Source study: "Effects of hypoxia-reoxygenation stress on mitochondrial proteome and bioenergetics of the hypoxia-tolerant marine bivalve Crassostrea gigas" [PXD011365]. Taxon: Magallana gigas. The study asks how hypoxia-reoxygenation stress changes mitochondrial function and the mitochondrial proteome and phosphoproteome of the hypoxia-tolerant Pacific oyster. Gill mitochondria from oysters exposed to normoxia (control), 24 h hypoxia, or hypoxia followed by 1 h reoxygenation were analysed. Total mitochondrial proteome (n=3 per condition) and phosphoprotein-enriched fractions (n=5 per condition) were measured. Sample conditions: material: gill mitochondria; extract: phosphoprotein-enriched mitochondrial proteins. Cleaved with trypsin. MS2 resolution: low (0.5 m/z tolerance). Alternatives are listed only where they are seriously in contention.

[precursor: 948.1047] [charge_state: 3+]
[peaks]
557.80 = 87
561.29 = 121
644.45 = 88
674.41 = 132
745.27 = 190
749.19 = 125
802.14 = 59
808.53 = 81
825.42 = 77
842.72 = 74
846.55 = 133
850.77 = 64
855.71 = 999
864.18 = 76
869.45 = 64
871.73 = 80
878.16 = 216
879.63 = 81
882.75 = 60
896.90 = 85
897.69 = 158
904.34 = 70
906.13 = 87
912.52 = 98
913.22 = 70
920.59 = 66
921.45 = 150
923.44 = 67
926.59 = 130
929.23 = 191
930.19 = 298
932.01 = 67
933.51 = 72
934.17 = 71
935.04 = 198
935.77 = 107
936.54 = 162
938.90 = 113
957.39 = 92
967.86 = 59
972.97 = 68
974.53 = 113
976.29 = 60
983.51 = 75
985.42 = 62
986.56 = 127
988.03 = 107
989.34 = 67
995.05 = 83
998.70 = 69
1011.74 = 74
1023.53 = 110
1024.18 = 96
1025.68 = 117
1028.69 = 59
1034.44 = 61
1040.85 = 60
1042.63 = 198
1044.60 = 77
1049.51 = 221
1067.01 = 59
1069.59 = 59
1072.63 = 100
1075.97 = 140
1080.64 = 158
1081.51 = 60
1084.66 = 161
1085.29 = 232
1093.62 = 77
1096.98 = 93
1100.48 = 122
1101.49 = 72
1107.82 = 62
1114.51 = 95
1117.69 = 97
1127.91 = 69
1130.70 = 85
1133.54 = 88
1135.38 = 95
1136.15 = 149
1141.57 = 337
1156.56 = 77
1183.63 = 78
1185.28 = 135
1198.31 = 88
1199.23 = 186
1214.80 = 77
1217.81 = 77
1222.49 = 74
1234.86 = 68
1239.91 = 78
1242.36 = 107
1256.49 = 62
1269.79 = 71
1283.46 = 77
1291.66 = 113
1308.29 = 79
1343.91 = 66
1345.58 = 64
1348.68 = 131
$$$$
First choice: SEGHTDEEAELWLEEIQTAIDNANK
Probability: 99%
Calculated monoisotopic mass: 2841.2941 Da; Bonds covered: 10 of 24; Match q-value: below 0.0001; Neutral mass: 2841.292 Da
Peaks accounted for:
- 561.29: y5
- 674.41: y6
- 745.27: y7
- 846.55: y8
- 879.63: y15 2+
- 935.04: b16 2+ or y16-H2O 2+
- 974.53: y9
- 1049.51: b18 2+
- 1069.59: y10-H2O
- 1085.29: b10 or b19 2+
- 1141.57: b20 2+
- 1199.23: b21 2+
- 1291.66: b23 2+
- 1345.58: y12
- 1348.68: b24 2+